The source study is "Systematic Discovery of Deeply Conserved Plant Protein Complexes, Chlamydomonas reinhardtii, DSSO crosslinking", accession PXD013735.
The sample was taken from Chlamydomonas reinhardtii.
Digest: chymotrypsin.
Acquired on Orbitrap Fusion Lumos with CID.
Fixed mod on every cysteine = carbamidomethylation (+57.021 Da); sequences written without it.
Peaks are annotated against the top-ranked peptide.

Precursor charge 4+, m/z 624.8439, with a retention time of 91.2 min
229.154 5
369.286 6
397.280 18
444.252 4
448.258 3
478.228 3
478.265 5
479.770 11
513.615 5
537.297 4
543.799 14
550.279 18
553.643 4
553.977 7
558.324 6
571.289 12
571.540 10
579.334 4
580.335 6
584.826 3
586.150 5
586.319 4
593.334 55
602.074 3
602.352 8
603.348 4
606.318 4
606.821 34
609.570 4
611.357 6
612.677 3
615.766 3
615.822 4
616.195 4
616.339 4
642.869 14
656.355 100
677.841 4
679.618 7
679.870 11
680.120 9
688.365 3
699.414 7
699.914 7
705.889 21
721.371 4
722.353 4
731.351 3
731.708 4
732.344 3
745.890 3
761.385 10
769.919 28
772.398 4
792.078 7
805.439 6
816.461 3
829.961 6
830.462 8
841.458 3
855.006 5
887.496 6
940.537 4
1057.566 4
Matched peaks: 603.348 [y5]; 550.279 [y9 2+]; 606.821 [y10 2+ +L]; 656.355 [y11 2+ +V]; 705.889 [y12 2+ +V]; 769.919 [y13 2+ +Q]; 513.615 [y13 3+]; 805.439 [y14 2+ +A]; 537.297 [y14 3+]; 478.265 [b4]; 816.461 [b8]; 887.496 [b9 +A]; 444.252 [b9 2+]; 479.770 [b10 2+ +A]; 543.799 [b11 2+ +Q]; 593.334 [b12 2+ +V]; 642.869 [b13 2+ +V]; 699.414 [b14 2+ +L]; 586.319 [y5-NH3]; 584.826 [b12-NH3 2+]; 699.914 [b14 2+ iso1]
Potential peptides:
- KSYVGPLAAAQVVLPHDFDSIRL, 90%
Elemental formula: C115H182N30O32 | Intensity explained: 60% | Bond coverage: 9 of 22 | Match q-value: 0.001 | From protein: Suppressor of forked domain-containing protein (CHLRE_16g670300v5, A0A2K3CUA0) | Location: 202-224 | Organism: Chlamydomonas reinhardtii